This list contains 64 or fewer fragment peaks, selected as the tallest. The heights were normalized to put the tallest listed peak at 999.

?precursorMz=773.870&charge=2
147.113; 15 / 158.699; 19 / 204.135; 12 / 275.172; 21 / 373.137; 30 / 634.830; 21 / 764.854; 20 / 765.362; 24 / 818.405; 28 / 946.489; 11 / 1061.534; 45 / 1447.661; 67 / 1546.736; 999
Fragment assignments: 147.113 = y1 | 204.135 = y2 | 275.172 = y3 | 818.405 = y8 | 946.489 = y9 | 1061.534 = y10 | 373.137 = b3 | 765.362 = precursor-NH3²⁺ | 1546.736 = precursor
First choice: (+42.01)-SENLDKSNVNEAGK, very high
Mods: acetylation on the N-terminus | Chemical formula: C62H103N19O27 | Calculated monoisotopic mass: 1545.7271 Da | Intensity explained: 90% | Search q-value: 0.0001 | Organism: Homo sapiens | Stretches of unproven order: S1-N3, S7-E11

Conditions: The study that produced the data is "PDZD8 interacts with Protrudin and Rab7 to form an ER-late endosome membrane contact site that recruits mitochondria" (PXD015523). The sample derives from Homo sapiens. DSP-crosslinked HCT116 lysates; antibody pull-down on protein G magnetic beads, on-column trypsin digestion, C18 StageTips; 50 cm PepMap column, 140 min gradient, Q Exactive Plus, data-dependent top-10 HCD; MaxQuant/Andromeda peak lists. Sample details: strain: HCT116; material: cells; treatment: DSP crosslinking; extract: immunoprecipitation, on-bead tryptic digest. The sample was digested using trypsin. The spectra were recorded on Q Exactive Plus. Where isotope peaks gave a fragment's charge, it was converted to its singly charged m/z.